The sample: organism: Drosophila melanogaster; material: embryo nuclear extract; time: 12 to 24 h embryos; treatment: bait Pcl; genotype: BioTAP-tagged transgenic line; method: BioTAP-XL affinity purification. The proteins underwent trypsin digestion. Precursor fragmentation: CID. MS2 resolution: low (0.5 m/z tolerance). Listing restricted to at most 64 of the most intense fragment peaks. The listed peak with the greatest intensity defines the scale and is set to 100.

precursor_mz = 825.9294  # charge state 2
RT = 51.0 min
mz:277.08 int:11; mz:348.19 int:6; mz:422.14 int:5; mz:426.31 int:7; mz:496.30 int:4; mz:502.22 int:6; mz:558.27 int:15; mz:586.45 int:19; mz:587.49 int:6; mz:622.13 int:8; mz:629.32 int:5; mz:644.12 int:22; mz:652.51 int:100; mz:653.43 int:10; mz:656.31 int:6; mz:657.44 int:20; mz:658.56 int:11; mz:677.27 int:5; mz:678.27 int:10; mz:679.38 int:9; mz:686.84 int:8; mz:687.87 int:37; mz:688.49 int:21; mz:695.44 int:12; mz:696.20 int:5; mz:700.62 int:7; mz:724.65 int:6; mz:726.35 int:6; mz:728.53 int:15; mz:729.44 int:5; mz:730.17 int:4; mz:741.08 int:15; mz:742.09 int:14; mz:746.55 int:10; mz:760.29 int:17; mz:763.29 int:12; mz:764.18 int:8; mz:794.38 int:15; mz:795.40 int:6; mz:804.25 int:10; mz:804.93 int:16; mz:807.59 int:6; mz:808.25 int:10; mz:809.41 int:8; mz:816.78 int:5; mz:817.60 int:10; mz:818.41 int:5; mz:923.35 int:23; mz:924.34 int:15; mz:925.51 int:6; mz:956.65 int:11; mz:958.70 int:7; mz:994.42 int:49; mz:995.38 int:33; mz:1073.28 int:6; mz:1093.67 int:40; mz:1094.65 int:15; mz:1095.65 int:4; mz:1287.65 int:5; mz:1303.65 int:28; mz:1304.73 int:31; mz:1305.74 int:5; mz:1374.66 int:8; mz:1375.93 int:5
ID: YLAPLVAEVHPEQAN (99%)
PTMs: none; Chemical formula: C75H115N19O23; Theoretical neutral mass: 1649.8413 Da; Error: +1.8 ppm; Cleavages seen: 6 of 14; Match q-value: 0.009; Measured neutral mass: 1649.844 Da; Order not fixed by the main ion series: Y1-L2, P4-V6, H10-N15
Fragment assignments:
mz:277.08 int:11 <b2>; mz:348.19 int:6 <b3>; mz:422.14 int:5 <?>; mz:426.31 int:7 <?>; mz:496.30 int:4 <?>; mz:502.22 int:6 <?>; mz:558.27 int:15 <y5 or b5>; mz:586.45 int:19 <?>; mz:587.49 int:6 <?>; mz:622.13 int:8 <?>; mz:629.32 int:5 <a6>; mz:644.12 int:22 <?>; mz:652.51 int:100 <y12(2+)>; mz:653.43 int:10 <?>; mz:656.31 int:6 <?>; mz:657.44 int:20 <b6>; mz:658.56 int:11 <b6 iso1>; mz:677.27 int:5 <y6-H2O>; mz:678.27 int:10 <y6-NH3>; mz:679.38 int:9 <?>; mz:686.84 int:8 <?>; mz:687.87 int:37 <y13(2+)>; mz:688.49 int:21 <?>; mz:695.44 int:12 <y6>; mz:696.20 int:5 <?>; mz:700.62 int:7 <?>; mz:724.65 int:6 <?>; mz:726.35 int:6 <?>; mz:728.53 int:15 <b7>; mz:729.44 int:5 <b7 iso1>; mz:730.17 int:4 <?>; mz:741.08 int:15 <?>; mz:742.09 int:14 <?>; mz:746.55 int:10 <?>; mz:760.29 int:17 <?>; mz:763.29 int:12 <?>; mz:764.18 int:8 <?>; mz:794.38 int:15 <y7>; mz:795.40 int:6 <y7 iso1>; mz:804.25 int:10 <?>; mz:804.93 int:16 <?>; mz:807.59 int:6 <?>; mz:808.25 int:10 <?>; mz:809.41 int:8 <?>; mz:816.78 int:5 <?>; mz:817.60 int:10 <?>; mz:818.41 int:5 <?>; mz:923.35 int:23 <y8>; mz:924.34 int:15 <y8 iso1>; mz:925.51 int:6 <?>; mz:956.65 int:11 <b9>; mz:958.70 int:7 <?>; mz:994.42 int:49 <y9>; mz:995.38 int:33 <y9 iso1>; mz:1073.28 int:6 <?>; mz:1093.67 int:40 <y10 or b10>; mz:1094.65 int:15 <?>; mz:1095.65 int:4 <?>; mz:1287.65 int:5 <?>; mz:1303.65 int:28 <y12>; mz:1304.73 int:31 <?>; mz:1305.74 int:5 <?>; mz:1374.66 int:8 <y13>; mz:1375.93 int:5 <?>